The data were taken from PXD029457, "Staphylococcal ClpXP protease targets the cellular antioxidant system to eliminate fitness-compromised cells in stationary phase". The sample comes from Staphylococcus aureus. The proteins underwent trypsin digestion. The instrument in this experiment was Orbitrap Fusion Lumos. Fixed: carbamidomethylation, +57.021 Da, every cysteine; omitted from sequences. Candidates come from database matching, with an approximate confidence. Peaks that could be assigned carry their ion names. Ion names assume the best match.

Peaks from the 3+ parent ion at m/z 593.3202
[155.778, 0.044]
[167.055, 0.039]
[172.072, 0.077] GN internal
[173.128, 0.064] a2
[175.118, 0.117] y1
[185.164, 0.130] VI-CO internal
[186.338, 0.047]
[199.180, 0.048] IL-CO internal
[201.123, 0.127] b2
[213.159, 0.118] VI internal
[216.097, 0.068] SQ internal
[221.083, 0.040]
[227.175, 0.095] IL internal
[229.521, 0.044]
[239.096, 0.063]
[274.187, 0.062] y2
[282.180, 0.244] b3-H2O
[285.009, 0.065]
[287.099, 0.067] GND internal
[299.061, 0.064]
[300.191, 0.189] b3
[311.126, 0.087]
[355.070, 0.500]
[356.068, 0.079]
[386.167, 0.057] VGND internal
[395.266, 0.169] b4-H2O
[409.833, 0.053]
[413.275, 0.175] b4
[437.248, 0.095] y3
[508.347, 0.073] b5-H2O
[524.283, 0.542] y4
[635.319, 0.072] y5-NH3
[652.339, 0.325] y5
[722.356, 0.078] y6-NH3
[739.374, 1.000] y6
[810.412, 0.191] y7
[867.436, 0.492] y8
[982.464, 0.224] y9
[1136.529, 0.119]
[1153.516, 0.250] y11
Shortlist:
1) LSVILVGNDGASQSYVR [0.99]
Chemical formula: C77H128N22O26 | Calculated mass: 1776.9370 Da | Precursor error: +1.0 ppm | Explained intensity: 81% | Backbone bonds with an ion: 13 of 16 | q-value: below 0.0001 | Source protein: Bifunctional protein FolD (folD, Q99V34) | Protein positions: 35-51 | Species: Staphylococcus aureus | Observed mass: 1776.939 Da